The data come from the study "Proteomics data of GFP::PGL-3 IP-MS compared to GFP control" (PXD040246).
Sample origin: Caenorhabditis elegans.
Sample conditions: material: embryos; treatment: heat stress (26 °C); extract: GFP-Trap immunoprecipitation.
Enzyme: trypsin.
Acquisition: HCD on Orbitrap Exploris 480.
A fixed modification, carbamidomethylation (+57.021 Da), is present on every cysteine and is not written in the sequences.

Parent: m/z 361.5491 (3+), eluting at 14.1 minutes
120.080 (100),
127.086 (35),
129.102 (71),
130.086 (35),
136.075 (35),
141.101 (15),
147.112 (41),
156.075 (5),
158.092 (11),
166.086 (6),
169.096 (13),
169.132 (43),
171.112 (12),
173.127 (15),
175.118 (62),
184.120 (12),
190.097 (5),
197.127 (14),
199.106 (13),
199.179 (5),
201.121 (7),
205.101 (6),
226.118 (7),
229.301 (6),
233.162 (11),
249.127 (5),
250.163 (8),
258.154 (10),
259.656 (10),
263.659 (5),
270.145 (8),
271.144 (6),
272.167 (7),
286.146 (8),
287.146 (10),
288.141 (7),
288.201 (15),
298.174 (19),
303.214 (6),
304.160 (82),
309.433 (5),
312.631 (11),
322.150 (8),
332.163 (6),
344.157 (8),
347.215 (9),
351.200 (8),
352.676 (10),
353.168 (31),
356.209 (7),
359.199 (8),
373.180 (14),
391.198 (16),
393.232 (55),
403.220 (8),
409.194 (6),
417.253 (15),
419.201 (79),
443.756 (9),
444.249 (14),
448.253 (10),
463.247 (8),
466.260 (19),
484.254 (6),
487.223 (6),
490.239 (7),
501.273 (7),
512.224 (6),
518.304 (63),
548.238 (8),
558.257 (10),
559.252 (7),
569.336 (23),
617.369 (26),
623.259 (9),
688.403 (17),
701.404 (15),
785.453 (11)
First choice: PVTPAVTNKR
Match confidence: firm, 99%
Modifications: none
Molecular formula: C47H83N15O14
Calculated mass: 1081.6244 Da
Precursor error: +1.0 ppm
Matched intensity: 29%
Bond coverage: 8 of 9
Source protein: Protein hsr-9 (hsr-9, Q7JKP6)
Residues: 509-518
Species: Caenorhabditis elegans
Cleavage: one end was not made by the enzyme
Peak assignments: 158.092 = y(1)-NH3, 169.132 = a(2), 175.118 = y(1), 197.127 = b(2), 259.656 = y(4)²⁺, 270.145 = internal-TPA, 298.174 = b(3), 303.214 = y(2), 393.232 = y(7)²⁺, 417.253 = y(3), 443.756 = y(8)²⁺, 448.253 = b(5)-H2O, 466.260 = b(5), 501.273 = y(4)-NH3, 518.304 = y(4), 617.369 = y(5), 688.403 = y(6), 785.453 = y(7)